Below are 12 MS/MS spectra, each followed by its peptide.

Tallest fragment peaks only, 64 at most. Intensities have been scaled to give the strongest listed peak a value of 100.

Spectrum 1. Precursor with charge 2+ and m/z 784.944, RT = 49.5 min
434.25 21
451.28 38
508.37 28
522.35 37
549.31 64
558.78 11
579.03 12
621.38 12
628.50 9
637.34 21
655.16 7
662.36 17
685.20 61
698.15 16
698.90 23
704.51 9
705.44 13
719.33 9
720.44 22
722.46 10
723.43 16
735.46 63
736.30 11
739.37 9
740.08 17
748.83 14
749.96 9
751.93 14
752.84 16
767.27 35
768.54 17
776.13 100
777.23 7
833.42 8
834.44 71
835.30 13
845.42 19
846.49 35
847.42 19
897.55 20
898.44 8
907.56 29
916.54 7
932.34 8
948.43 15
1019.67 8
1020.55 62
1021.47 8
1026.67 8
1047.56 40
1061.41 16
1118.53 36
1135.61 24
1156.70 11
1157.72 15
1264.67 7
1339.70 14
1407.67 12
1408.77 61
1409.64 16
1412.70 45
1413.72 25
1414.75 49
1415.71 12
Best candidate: [+304.2071]-EDIGDNVAK[+304.2071]
Est. probability: 99%
Monoisotopic mass: 1567.8703 Da
Residues the ladder does not order: none
Peaks accounted for: b1 (434.25) | y1 (451.28) | y2 (522.35) | b2 (549.31) | y3 (621.38) | b3 (662.36) | b4 (719.33) | y4 (735.46) | y4 isotope (736.30) | parent-H2O 2+ (776.13) | y5-NH3 (833.42) | b5 (834.44) | b5 isotope (835.30) | y6 (907.56) | b6 (948.43) | a7 (1019.67) | y7 (1020.55) | y7 isotope (1021.47) | b7 (1047.56) | b8 (1118.53) | y8 (1135.61)

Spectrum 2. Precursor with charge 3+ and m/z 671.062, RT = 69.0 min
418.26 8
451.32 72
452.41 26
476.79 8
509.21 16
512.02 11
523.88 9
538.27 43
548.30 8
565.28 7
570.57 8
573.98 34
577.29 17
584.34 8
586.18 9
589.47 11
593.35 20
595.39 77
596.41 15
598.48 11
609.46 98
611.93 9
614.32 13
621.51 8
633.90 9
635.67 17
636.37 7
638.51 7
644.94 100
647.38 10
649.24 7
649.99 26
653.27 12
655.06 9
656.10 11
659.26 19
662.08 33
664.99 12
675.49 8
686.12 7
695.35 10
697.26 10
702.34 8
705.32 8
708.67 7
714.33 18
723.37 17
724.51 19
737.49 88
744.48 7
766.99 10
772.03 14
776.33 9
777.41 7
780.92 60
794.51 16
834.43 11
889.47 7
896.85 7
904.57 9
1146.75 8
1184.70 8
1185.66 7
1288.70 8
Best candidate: [+304.2071]-ISVATGALEAAQGSK[+304.2071]
Est. probability: 99%
Monoisotopic mass: 2010.1607 Da
Residues the ladder does not order: S2-A4, T5-A7
Peaks accounted for: b1 (418.26) | y1 (451.32) | y1 isotope (452.41) | b8 2+ (509.21) | y2 (538.27) | b9 2+ (573.98) | y3 (595.39) | y3 isotope (596.41) | b10 2+ (609.46) | b11 2+ (644.94) | b4 (675.49) | y12-H2O 2+ (695.35) | y4 (723.37) | b13 2+ (737.49) | b14-H2O 2+ (772.03) | b14 2+ (780.92) | y5 (794.51) | b7 (904.57) | b9 (1146.75) | b11 (1288.70)

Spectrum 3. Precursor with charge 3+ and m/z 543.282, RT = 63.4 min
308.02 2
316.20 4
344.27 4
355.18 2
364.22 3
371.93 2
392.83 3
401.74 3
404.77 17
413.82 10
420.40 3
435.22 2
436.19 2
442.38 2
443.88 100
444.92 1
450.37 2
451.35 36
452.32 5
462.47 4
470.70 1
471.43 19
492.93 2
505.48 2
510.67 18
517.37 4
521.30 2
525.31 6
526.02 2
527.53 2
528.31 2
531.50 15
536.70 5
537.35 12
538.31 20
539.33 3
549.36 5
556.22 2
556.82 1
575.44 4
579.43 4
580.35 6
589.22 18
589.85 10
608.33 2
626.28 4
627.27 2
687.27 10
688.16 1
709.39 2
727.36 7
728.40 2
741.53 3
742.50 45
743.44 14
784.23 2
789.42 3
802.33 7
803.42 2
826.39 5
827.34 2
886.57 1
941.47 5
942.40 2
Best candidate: [+304.2071]-SSFTVDC[+45.9877]SK[+304.2071]
Est. probability: 99%
Monoisotopic mass: 1626.8243 Da
Residues the ladder does not order: S1-S2
Peaks accounted for: y4 2+ (401.74) | b5-H2O 2+ (404.77) | b5 2+ (413.82) | y1 or y5 2+ (451.35) | b6 2+ (471.43) | y2-NH3 (521.30) | y2 (538.31) | y2 isotope (539.33) | y7 2+ (575.44) | b8 2+ (589.22) | b3 (626.28) | b3 isotope (627.27) | y3 (687.27) | y3 isotope (688.16) | b4 (727.36) | b4 isotope (728.40) | y4 (802.33) | y4 isotope (803.42) | b5 (826.39) | b5 isotope (827.34) | b6 (941.47) | b6 isotope (942.40)

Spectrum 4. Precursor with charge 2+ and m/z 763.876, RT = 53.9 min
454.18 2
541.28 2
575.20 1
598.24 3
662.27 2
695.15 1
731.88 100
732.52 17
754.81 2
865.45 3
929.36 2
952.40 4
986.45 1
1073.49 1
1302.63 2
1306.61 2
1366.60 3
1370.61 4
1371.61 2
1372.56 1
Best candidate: [+304.2071]-C[+45.9877]SGPGLSPGM[+15.9949]VR
Est. probability: 90%
Monoisotopic mass: 1525.7376 Da
Residues the ladder does not order: S2-G3, P4-L6, P8-R12
Peaks accounted for: b1 (454.18) | y5 (575.20) | b3 (598.24) | b6 (865.45) | b7 (952.40)

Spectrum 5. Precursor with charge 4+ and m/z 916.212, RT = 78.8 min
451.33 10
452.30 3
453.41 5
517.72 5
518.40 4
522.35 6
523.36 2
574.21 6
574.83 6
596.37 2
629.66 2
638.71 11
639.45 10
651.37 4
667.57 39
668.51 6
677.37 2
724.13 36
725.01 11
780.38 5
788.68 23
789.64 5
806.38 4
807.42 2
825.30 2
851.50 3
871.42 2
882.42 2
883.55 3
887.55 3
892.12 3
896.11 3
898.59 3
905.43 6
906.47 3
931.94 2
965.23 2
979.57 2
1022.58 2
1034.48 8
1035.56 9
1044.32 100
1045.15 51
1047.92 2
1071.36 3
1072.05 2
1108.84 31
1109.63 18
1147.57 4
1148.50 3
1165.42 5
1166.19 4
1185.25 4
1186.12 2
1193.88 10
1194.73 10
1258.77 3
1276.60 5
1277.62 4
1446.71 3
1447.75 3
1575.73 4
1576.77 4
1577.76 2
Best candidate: [+304.2071]-GADEEVELEGLEPQDLEASAGPAAGAAEEAK[+304.2071]
Est. probability: 99%
Monoisotopic mass: 3660.8140 Da
Residues the ladder does not order: G1-E4, V6-E7, P13-A24, G25-A26
Peaks accounted for: y1 (451.33) | y1 isotope (452.30) | y2 (522.35) | y2 isotope (523.36) | b9 2+ or y11 2+ (638.71) | y3 (651.37) | b10 2+ (667.57) | b4 (677.37) | b11 2+ (724.13) | y4 (780.38) | b12 2+ (788.68) | b5 (806.38) | b5 isotope (807.42) | y5 (851.50) | y7 (979.57) | b7 (1034.48) | y19 2+ (1044.32) | y20 2+ (1108.84) | b8 (1147.57) | b8 isotope (1148.50) | y22 2+ or b20 2+ (1193.88) | b9 (1276.60) | b9 isotope (1277.62) | b11 (1446.71) | b11 isotope (1447.75) | b12 (1575.73) | b12 isotope (1576.77)

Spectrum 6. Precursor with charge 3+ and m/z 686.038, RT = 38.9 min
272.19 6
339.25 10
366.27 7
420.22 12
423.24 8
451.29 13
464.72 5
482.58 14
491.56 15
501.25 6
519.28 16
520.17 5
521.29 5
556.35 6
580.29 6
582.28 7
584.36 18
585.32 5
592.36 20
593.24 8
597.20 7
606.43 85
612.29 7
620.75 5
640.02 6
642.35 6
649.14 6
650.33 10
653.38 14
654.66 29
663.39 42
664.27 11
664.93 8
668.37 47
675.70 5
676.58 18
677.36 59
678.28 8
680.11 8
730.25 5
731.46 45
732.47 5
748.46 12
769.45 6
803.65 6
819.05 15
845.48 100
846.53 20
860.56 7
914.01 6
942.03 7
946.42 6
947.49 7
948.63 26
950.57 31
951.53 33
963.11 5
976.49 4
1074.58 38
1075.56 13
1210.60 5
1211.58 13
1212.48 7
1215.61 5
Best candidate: [+304.2071]-DVPDSQQHPAPEK[+304.2071]
Est. probability: 99%
Monoisotopic mass: 2055.0882 Da
Residues the ladder does not order: P3-D4, S5-Q6
Peaks accounted for: y3 2+ (339.25) | b1 (420.22) | y5 2+ (423.24) | y1 (451.29) | b6-H2O 2+ (464.72) | y6 2+ (491.56) | b2-H2O (501.25) | b2 (519.28) | b2 isotope (520.17) | y2 (580.29) | b8 2+ (606.43) | y9 2+ (663.39) | y3 (677.36) | y3 isotope (678.28) | parent-H2O 3+ (680.11) | b4 (731.46) | b4 isotope (732.47) | y4 (748.46) | y11 2+ (769.45) | y12 2+ (819.05) | y5 (845.48) | y5 isotope (846.53) | b6 (946.42) | b7 (1074.58) | b7 isotope (1075.56) | b8 (1211.58) | b8 isotope (1212.48)

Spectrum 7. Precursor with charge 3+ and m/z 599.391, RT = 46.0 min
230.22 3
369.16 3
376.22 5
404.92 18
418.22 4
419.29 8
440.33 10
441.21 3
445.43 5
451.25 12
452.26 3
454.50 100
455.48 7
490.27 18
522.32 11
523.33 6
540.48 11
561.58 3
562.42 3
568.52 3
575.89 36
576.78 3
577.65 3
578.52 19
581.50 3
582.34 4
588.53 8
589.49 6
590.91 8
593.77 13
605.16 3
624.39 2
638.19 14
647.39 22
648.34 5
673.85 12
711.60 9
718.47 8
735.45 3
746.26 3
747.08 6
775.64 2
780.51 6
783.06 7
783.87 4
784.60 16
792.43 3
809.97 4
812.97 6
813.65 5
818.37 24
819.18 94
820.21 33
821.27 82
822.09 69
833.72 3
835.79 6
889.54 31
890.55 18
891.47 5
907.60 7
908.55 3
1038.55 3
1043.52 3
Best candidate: [+304.2071]-K[+304.2071]AVPGNVAK[+304.2071]
Est. probability: 99%
Monoisotopic mass: 1795.1501 Da
Residues the ladder does not order: K1-A2
Peaks accounted for: b2 2+ (404.92) | y1 (451.25) | y1 isotope (452.26) | b3 2+ (454.50) | y2 (522.32) | b6 2+ (588.53) | parent-H2O 3+ (593.77) | b7 2+ (638.19) | b8 2+ (673.85) | y4 (735.45) | a2 (780.51) | y5 (792.43) | y6 (889.54) | y6 isotope (890.55) | b3 (907.60) | b3 isotope (908.55)

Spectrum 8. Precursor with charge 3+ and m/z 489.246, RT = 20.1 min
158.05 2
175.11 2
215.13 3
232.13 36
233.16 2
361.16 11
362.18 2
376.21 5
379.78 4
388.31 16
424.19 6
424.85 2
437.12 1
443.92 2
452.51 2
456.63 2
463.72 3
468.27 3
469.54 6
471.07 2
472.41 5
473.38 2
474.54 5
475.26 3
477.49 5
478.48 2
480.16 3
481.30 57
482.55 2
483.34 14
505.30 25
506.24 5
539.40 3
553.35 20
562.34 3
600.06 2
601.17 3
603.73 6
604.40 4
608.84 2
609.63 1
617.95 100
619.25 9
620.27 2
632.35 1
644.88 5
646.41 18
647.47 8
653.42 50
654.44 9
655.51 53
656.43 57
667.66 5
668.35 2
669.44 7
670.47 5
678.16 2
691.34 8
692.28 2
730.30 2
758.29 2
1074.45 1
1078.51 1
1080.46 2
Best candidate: [+304.2071]-AEGEREEEGR
Est. probability: 99%
Monoisotopic mass: 1464.7129 Da
Residues the ladder does not order: none
Peaks accounted for: y1-NH3 (158.05) | y1 (175.11) | y2-NH3 (215.13) | y2 (232.13) | y3 (361.16) | y3 isotope (362.18) | b1 (376.21) | y6 2+ (388.31) | b5 2+ (424.19) | y8 2+ (481.30) | parent-H2O 3+ (483.34) | b2 (505.30) | b2 isotope (506.24) | b7 2+ (553.35) | b3 (562.34) | b8 2+ (617.95) | y5 (619.25) | y5 isotope (620.27) | b9 2+ (646.41) | b4 (691.34) | b4 isotope (692.28)

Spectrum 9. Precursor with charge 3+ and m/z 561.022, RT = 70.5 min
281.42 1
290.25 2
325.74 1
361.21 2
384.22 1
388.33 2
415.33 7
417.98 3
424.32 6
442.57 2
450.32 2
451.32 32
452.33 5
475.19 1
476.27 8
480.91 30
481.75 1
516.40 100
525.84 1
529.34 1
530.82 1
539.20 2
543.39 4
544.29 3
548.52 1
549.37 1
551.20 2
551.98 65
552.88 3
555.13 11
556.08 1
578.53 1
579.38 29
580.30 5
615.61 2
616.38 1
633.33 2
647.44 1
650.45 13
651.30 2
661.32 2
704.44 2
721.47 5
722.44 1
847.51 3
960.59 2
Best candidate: [+304.2071]-VSAVSVLAAQK[+304.2071]
Est. probability: 99%
Monoisotopic mass: 1680.0431 Da
Residues the ladder does not order: V1-V4, S5-V6
Peaks accounted for: y4 2+ (361.21) | b6-H2O 2+ (415.33) | y5 2+ (417.98) | b6 2+ (424.32) | y1 (451.32) | y1 isotope (452.33) | b7 2+ (480.91) | b8 2+ (516.40) | b9 2+ (551.98) | parent-H2O 3+ (555.13) | y2 (579.38) | y2 isotope (580.30) | y3 (650.45) | y3 isotope (651.30) | b4 (661.32) | y4 (721.47) | y4 isotope (722.44) | b6 (847.51) | b7 (960.59)

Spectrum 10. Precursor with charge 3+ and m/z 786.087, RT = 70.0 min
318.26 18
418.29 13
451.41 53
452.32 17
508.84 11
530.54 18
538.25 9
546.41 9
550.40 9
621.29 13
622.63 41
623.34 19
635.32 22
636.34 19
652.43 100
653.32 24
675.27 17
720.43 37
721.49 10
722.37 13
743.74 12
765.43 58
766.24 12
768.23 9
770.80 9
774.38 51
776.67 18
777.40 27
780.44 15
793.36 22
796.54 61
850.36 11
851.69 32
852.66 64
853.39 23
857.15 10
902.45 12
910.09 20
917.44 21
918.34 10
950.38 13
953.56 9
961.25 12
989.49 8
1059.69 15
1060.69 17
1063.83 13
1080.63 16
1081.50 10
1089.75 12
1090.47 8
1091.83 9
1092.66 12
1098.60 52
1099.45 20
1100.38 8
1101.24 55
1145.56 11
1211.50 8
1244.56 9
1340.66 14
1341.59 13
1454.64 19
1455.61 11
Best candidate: [+304.2071]-IQEIEYMENHINSK[+304.2071]
Est. probability: 99%
Monoisotopic mass: 2355.2390 Da
Residues the ladder does not order: I4-E5
Peaks accounted for: b1 (418.29) | y1 (451.41) | y1 isotope (452.32) | y6 2+ (508.84) | y2 (538.25) | b2 (546.41) | y3-NH3 (635.32) | y3 (652.43) | y3 isotope (653.32) | b3 (675.27) | y9 2+ (720.43) | y4 (765.43) | y4 isotope (766.24) | parent-H2O 3+ (780.44) | b10 2+ (796.54) | b11 2+ (852.66) | y5 (902.45) | b12 2+ (910.09) | b5 (917.44) | b5 isotope (918.34) | b13 2+ (953.56) | b6 (1080.63) | b6 isotope (1081.50) | y7 (1145.56) | b7 (1211.50) | b8 (1340.66) | b8 isotope (1341.59) | b9 (1454.64) | b9 isotope (1455.61)

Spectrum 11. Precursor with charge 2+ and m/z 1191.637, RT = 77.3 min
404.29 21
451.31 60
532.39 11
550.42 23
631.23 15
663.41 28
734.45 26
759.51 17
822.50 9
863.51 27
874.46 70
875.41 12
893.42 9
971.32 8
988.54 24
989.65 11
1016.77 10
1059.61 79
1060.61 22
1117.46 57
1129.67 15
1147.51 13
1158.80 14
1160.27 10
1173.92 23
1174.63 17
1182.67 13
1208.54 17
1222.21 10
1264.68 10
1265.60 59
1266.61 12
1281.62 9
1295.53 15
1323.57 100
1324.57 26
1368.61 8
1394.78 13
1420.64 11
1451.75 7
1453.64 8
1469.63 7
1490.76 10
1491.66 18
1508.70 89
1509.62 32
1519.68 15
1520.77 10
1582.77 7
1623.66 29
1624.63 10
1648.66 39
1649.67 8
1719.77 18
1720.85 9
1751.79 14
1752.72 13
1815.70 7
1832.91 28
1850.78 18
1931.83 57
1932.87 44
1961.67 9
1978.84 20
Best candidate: [+304.2071]-VQVQDNEGC[+45.9877]PVEALVK[+304.2071]
Est. probability: 99%
Monoisotopic mass: 2381.2580 Da
Residues the ladder does not order: none
Peaks accounted for: b1 (404.29) | y1 (451.31) | b2 or y2-H2O (532.39) | y2 (550.42) | b3 (631.23) | y3 (663.41) | y4 (734.45) | b4 (759.51) | y5 (863.51) | b5 (874.46) | b5 isotope (875.41) | b6-NH3 (971.32) | b6 (988.54) | b6 isotope (989.65) | y7 (1059.61) | y7 isotope (1060.61) | b7 (1117.46) | b8 (1174.63) | parent-H2O 2+ (1182.67) | y8 (1208.54) | y9 (1265.60) | y9 isotope (1266.61) | a9 (1295.53) | b9 (1323.57) | b9 isotope (1324.57) | y10 (1394.78) | b10 (1420.64) | y11-H2O (1490.76) | y11-NH3 or a11 (1491.66) | y11 (1508.70) | y11 isotope (1509.62) | b11 (1519.68) | b11 isotope (1520.77) | y12 (1623.66) | y12 isotope (1624.63) | b12 (1648.66) | b12 isotope (1649.67) | b13 (1719.77) | b13 isotope (1720.85) | y13 (1751.79) | y13 isotope (1752.72) | b14-NH3 (1815.70) | b14 or y14-H2O (1832.91) | y14 (1850.78) | b15 (1931.83) | b15 isotope (1932.87) | y15 (1978.84)

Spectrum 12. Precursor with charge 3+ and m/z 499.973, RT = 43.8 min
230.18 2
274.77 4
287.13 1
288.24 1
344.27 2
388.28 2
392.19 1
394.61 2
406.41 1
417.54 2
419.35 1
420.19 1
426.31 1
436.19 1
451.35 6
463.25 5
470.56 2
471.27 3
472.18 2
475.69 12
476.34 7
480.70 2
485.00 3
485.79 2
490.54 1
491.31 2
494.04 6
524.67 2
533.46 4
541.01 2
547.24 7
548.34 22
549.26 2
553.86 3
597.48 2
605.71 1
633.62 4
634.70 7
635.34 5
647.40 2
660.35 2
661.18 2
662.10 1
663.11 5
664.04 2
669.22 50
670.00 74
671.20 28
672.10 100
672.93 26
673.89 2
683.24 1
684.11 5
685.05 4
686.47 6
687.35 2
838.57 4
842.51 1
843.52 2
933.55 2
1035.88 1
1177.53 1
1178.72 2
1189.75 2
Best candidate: [+304.2071]-SAPSFRPK[+304.2071]
Est. probability: 90%
Monoisotopic mass: 1496.8960 Da
Residues the ladder does not order: P3-S4, F5-R6
Peaks accounted for: y2 2+ (274.77) | y1 (451.35) | b2 (463.25) | b6 2+ (475.69) | parent-H2O 3+ (494.04) | y2 (548.34) | y2 isotope (549.26) | y7 2+ (553.86) | b4 (647.40) | y3-H2O (686.47) | y3-H2O isotope (687.35)

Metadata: The material is from Homo sapiens. Conditions of this sample: strain: neuroblastoma cell line expressing inducible ALK-BirA*; material: cells; extract: streptavidin pull-down of biotinylated proteins. The digesting enzyme was trypsin. These are CID spectra acquired on Orbitrap Fusion Lumos. The fragment scans are low resolution (about ±0.5 m/z).